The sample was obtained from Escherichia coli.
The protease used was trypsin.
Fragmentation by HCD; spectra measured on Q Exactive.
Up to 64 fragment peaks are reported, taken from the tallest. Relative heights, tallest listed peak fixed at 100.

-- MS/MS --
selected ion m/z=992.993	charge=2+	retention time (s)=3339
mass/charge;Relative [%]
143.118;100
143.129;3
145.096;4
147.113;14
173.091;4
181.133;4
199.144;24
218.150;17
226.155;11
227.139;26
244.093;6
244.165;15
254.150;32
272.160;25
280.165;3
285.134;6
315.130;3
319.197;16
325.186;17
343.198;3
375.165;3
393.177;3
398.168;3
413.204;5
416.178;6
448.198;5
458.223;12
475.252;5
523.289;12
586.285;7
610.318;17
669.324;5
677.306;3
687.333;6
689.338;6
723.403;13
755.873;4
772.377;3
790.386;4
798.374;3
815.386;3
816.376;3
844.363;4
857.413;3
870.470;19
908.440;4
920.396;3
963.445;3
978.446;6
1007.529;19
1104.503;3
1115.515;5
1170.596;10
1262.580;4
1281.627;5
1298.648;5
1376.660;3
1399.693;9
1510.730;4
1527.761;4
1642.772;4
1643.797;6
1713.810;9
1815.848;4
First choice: [+57.0215]-LTADQTQYHFLSGFTAK
Probability correct: 0.70
Observed mass: 1983.971 Da
Peaks accounted for:
ion	m/z
a1	143.12
TA-CO internal	145.10
y1	147.11
TA internal	173.09
y2	218.15
DQ internal	244.09
a2	244.17
b2-H2O	254.15
b2	272.16
HF internal	285.13
ADQ internal	315.13
y3	319.20
b3-H2O	325.19
b3	343.20
TQY-H2O internal	375.17
TQY internal	393.18
TADQ internal	416.18
YHF internal	448.20
b4	458.22
y5	523.29
b5	586.29
y6	610.32
b6-H2O	669.32
b6	687.33
y7	723.40
y13-NH3^2	755.87
b7	815.39
y15^2	857.41
y8	870.47
b8	978.45
y9	1007.53
b9	1115.52
y10	1170.60
b10	1262.58
y11-NH3	1281.63
y11	1298.65
y12	1399.69
y13-NH3	1510.73
y13	1527.76
y14	1642.77
y15	1713.81